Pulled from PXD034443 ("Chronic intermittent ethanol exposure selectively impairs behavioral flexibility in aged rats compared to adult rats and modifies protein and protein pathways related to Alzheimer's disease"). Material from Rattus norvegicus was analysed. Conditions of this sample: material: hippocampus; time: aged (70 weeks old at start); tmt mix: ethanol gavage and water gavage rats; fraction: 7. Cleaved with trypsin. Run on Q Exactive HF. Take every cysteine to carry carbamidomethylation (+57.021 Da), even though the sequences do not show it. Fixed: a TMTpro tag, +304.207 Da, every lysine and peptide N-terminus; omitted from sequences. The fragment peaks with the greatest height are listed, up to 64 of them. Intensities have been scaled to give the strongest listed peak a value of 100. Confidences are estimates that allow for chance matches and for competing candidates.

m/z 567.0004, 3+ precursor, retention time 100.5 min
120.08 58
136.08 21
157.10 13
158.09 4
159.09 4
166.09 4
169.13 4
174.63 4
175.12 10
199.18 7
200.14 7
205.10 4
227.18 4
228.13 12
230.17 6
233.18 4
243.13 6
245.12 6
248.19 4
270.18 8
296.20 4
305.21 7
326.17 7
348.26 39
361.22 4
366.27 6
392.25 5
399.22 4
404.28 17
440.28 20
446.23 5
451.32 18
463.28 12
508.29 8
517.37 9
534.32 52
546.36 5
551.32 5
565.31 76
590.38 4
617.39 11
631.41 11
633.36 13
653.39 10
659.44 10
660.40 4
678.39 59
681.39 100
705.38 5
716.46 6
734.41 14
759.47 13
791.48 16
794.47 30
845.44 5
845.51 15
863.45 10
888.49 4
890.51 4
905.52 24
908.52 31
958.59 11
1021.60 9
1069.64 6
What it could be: {"SAAFLNLIGFVSR": "secure, 99%"}
PTMs: only the fixed ones | Error: +0.3 ppm | Matched intensity: 61% | Bond coverage: 11 of 12 | From protein: Biliverdin reductase A (Blvra, P46844) | Residues: 32-44 | Neutral mass: 1697.979 Da | Residues the ladder does not order: V11-S12
Annotation: imm. F 120.08, y1-NH3 158.09, y1 175.12, internal LI-CO 199.18, internal LN-CO 200.14, internal GF 205.10, internal LI 227.18, internal LN 228.13, y2-NH3 245.12, whole tag 305.21, y3 361.22, b1 392.25, b2 463.28, y4 508.29, b3 534.32, y5 565.31, a4 653.39, y6 678.39, b4 681.39, y7 791.48, b5 794.47, y8-NH3 888.49, b6-H2O 890.51, y8 905.52, b6 908.52, b7 1021.60